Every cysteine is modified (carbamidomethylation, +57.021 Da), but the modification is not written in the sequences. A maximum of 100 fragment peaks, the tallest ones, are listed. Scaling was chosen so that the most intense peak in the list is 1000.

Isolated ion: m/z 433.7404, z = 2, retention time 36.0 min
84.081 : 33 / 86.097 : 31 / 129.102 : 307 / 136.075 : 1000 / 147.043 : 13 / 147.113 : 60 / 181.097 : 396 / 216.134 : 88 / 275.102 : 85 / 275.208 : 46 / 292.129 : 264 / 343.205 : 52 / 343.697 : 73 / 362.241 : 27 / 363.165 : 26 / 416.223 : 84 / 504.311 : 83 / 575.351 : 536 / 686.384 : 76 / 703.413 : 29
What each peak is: 147.113 (y1 +K), 275.208 (y2 +K), 362.241 (y3 +S), 504.311 (y5 +AA), 575.351 (y6 +A), 703.413 (y7 +Q), 292.129 (b2 +YQ), 363.165 (b3 +A), 129.102 (y1-H2O), 686.384 (y7-NH3), 343.205 (y7-H2O 2+), 343.697 (y7-NH3 2+), 275.102 (b2-NH3), 216.134 (internal SK), 84.081 (K-NH3 immonium), 136.075 (Y immonium)
Interpretation: YQAAASKK [high, 99%]
PTMs: none
Chemical formula: C38H63N11O12
Backbone bonds with an ion: 6 of 7
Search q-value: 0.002
Protein: Small ribosomal subunit protein uS4 (rpsD, Q88QL2)
Observed mass: 865.466 Da
Order taken from the database: none

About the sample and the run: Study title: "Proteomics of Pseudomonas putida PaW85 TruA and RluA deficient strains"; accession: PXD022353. The origin of the sample is Pseudomonas putida KT2440. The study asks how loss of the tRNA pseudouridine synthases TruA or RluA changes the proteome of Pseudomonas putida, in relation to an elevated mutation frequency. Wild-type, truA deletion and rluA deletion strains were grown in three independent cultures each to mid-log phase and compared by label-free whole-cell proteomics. Sample details: strain: PaW85 (KT2440 isogenic); material: whole cells; genotype: wild type; medium: M9 glucose + casamino acids; time: mid-log phase. enzyme=trypsin. Which instrument? LTQ Orbitrap XL.